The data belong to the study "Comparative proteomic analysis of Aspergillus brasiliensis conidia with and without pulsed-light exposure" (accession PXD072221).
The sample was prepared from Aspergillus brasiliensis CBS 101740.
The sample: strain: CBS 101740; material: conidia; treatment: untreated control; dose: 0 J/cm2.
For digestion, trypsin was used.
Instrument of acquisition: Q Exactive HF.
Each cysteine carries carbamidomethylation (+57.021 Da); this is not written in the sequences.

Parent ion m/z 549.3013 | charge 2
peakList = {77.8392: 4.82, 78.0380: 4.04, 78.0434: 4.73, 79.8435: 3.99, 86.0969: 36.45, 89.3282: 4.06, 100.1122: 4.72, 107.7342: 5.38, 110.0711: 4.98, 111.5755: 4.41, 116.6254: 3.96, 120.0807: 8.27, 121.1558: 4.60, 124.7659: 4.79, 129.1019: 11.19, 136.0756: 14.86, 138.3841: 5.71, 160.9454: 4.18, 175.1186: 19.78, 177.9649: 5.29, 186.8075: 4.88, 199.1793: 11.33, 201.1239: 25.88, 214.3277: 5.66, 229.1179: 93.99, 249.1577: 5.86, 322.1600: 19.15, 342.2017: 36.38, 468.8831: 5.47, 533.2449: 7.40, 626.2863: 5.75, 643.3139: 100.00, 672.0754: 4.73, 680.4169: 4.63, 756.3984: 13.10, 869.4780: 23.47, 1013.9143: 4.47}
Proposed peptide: VELIPQNER, almost certain, 99%
Formula: C47H80N14O16
Monoisotopic mass: 1096.5877 Da
Error: +0.3 ppm
Share of listed intensity explained: 70%
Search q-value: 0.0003
Measured neutral mass: 1096.588 Da
Order taken from the database: V1-E2, P5-E8
Peak assignments:
m/z 86.10: L/I immonium
m/z 175.12: y1
m/z 201.12: a2
m/z 229.12: b2
m/z 322.16: y5++
m/z 342.20: b3
m/z 626.29: y5-NH3
m/z 643.31: y5
m/z 756.40: y6
m/z 869.48: y7